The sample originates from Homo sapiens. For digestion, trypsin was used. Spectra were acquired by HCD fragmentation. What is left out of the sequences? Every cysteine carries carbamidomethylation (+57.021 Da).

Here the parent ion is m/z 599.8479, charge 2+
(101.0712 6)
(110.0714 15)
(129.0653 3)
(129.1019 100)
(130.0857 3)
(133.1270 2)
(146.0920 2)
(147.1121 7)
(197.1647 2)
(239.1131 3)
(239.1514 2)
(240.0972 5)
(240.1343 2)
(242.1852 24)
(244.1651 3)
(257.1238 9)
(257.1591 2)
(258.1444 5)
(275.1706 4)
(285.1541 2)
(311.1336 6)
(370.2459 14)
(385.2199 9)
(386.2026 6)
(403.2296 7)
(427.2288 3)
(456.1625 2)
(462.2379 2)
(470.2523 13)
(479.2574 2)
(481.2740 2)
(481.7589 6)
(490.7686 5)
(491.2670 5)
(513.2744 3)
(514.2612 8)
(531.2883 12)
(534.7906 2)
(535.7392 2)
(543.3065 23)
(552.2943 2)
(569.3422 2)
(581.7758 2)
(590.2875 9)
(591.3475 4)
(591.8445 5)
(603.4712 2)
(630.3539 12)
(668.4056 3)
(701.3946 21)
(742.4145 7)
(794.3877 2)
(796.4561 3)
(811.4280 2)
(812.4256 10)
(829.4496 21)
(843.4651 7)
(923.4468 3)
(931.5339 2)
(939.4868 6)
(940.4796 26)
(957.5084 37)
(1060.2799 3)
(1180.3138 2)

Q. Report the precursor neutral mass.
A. Neutral mass = 2 × (m/z − 1.00728) = 1197.681 Da.

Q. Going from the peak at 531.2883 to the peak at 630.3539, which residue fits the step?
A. Gap 99.0656: valine (V), residue mass 99.0684.

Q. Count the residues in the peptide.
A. 10 residues in total.

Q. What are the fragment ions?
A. 101.0712 [Imm-Q], 129.1019 [y1-H2O], 130.0857 [y1-NH3], 147.1121 [y1], 242.1852 [b2], 257.1238 [QQ internal], 257.1591 [y2-H2O], 258.1444 [y2-NH3], 275.1706 [y2], 370.2459 [b3], 385.2199 [y3-H2O], 386.2026 [y3-NH3], 403.2296 [y3], 427.2288 [QQAV internal], 479.2574 [y8++], 481.2740 [b4-NH3], 513.2744 [y4-H2O], 514.2612 [y4-NH3], 531.2883 [y4], 534.7906 [y9-NH3++], 543.3065 [y9++], 569.3422 [b5], 630.3539 [y5], 668.4056 [b6], 701.3946 [y6], 796.4561 [b7], 812.4256 [y7-NH3], 829.4496 [y7], 940.4796 [y8-NH3], 957.5084 [y8]

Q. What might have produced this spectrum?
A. LKQQAVQQQK
Probability: 0.99